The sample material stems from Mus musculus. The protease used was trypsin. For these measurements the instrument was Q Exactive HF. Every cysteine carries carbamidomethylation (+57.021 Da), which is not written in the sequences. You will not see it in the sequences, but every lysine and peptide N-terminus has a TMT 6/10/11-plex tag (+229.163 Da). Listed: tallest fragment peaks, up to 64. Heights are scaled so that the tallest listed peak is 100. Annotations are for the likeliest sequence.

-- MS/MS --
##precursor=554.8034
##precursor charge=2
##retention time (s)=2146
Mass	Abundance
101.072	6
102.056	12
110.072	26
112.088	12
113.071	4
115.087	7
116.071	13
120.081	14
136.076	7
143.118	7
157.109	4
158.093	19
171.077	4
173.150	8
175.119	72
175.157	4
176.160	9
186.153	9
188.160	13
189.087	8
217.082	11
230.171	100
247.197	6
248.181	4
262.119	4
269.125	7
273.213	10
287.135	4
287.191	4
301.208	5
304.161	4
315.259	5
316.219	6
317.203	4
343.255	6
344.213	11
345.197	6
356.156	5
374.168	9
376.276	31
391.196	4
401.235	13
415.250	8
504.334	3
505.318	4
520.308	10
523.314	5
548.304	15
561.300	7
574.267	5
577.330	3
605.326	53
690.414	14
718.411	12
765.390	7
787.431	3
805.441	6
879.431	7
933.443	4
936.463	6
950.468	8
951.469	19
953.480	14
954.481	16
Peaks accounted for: 102.056 E immonium; 112.088 R-NH3 immonium; 120.081 F immonium; 157.109 y_1-H2O; 158.093 y_1-NH3; 175.119 y_1; 230.171 cleaved tag; 262.119 GFG internal; 287.135 y_2-NH3; 304.161 y_2; 316.219 a_1; 344.213 b_1; 374.168 y_3-NH3; 391.196 y_3; 401.235 b_2; 520.308 a_3; 548.304 b_3; 561.300 y_5; 577.330 a_4; 605.326 b_4; 690.414 a_5; 718.411 b_5; 765.390 y_7; 787.431 b_6-H2O; 805.441 b_6
Peptide: NGFGISER 99%
Mods: only the fixed ones
Chemical formula: C45[13C]4H78N13[15N]O15
Cleavages seen: 7 of 7
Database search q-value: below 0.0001
Species: Mus musculus
Precursor neutral mass: 1107.592 Da